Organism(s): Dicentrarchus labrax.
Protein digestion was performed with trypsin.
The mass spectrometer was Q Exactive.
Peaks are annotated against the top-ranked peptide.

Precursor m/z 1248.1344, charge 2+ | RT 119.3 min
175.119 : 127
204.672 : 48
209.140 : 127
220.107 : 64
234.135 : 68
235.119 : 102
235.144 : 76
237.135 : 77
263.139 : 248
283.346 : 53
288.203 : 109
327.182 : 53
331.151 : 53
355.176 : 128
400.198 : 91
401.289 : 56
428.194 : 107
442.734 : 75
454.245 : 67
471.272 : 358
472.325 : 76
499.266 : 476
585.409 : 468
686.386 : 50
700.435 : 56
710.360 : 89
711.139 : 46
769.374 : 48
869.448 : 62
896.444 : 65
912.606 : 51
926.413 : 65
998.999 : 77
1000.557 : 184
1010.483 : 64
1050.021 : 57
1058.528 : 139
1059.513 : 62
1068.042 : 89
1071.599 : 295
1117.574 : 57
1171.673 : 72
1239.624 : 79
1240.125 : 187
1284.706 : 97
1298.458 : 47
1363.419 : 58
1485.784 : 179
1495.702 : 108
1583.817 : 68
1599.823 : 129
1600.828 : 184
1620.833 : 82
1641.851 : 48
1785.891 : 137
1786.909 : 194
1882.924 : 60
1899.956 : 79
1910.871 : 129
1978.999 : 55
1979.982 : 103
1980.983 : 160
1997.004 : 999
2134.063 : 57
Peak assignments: 175.119 -> y1+ +R | 288.203 -> y2+ +L | 401.289 -> y3+ +L | 472.325 -> y4+ +A | 585.409 -> y5+ +I | 700.435 -> y6+ +D | 1000.557 -> y9+ +GGW | 1071.599 -> y10+ +A | 1284.706 -> y12+ +NV | 1485.784 -> y14+ +SN | 1599.823 -> y15+ +N | 1785.891 -> y16+ +W | 1899.956 -> y17+ +N | 1997.004 -> y18+ +P | 998.999 -> y18++ | 2134.063 -> y19+ +H | 263.139 -> b2+ +VY | 499.266 -> b4+ +VH | 710.360 -> b6+ +PN | 896.444 -> b7+ +W | 1010.483 -> b8+ +N | 1495.702 -> b13+ | 1910.871 -> b17+ | 1882.924 -> y17-NH3+ | 1978.999 -> y18-H2O+ | 1979.982 -> y18-NH3+ | 1058.528 -> y19-H2O++ | 235.144 -> a2+ | 471.272 -> a4+ | 1239.624 -> parent-NH3++ | 209.140 -> internal-VH-CO | 235.119 -> internal-HP | 237.135 -> internal-VH | 400.198 -> internal-YVH | 1240.125 -> parent-NH3++ isotope | 1600.828 -> y15+ isotope | 1786.909 -> y16+ isotope | 1980.983 -> y18-NH3+ isotope
Proposed peptide: VYVHPNWNSNNVAGGWDIALLR (prob. 99%)
PTMs: none
Formula: C114H167N33O31
Precursor error: +1.5 ppm
Bonds covered: 16 of 21
Source protein: pancreatic elastase (ELA3, E6ZF37)
Residues: 110-131
Species: Dicentrarchus labrax
Neutral mass: 2494.254 Da